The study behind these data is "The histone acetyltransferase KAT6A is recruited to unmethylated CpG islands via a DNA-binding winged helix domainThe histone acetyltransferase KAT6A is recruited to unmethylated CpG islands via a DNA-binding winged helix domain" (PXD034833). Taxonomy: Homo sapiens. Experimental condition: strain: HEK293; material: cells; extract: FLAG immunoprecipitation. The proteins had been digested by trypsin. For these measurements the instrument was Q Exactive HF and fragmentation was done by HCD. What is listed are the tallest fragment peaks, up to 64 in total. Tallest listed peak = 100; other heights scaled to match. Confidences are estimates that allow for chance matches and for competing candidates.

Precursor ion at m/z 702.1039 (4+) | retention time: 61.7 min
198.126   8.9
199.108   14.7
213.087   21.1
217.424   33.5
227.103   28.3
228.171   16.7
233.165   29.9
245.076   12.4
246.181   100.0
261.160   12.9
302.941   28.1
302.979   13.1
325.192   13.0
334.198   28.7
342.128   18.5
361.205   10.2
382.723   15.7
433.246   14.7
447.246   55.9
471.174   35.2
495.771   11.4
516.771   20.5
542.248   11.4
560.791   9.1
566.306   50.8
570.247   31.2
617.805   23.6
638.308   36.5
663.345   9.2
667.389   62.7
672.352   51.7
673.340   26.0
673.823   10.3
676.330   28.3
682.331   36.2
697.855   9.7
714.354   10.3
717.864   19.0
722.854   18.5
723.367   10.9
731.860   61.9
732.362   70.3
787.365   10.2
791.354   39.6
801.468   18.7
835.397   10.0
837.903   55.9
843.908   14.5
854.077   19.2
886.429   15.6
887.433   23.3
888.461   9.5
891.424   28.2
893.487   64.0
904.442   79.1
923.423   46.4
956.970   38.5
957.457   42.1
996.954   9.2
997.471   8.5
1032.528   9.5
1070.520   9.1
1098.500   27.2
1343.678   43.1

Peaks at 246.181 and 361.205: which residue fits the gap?
The separation is 115.024, consistent with aspartate (D) at residue mass 115.027.

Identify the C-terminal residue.
Lysine, symbol K.

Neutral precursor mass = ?
2804.386 Da, which is the difference m/z − 1.00728 multiplied by 4.

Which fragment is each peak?
199.108: int PE-28; 213.087: int DP; 227.103: int PE; 228.171: y2-18; 245.076: int ED; 246.181: y2; 325.192: b6-18^2; 334.198: b6^2; 342.128: int DPE; 361.205: y3; 382.723: b7^2; 447.246: b8^2; 471.174: int EPED; 495.771: b9^2; 516.771: y8^2; 566.306: y9^2; 617.805: b11^2; 638.308: y16^3; 663.345: y11-18^2; 667.389: b6; 672.352: y11^2; 673.823: b12-17^2; 676.330: y5; 682.331: b12^2; 697.855: p-17^4; 722.854: b13-18^2; 731.860: b13^2; 732.362: b13^2 iso1; 791.354: y6; 835.397: y14-17^2; 837.903: b15^2; 843.908: y14^2; 854.077: b22^3; 886.429: y7-18; 887.433: b16^2; 893.487: b8; 904.442: y7; 956.970: y16^2; 1032.528: y8; 1343.678: y11

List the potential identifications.
GPLRKDPEPEDEVPDVKLDWEDVK
Chance of being right: 99%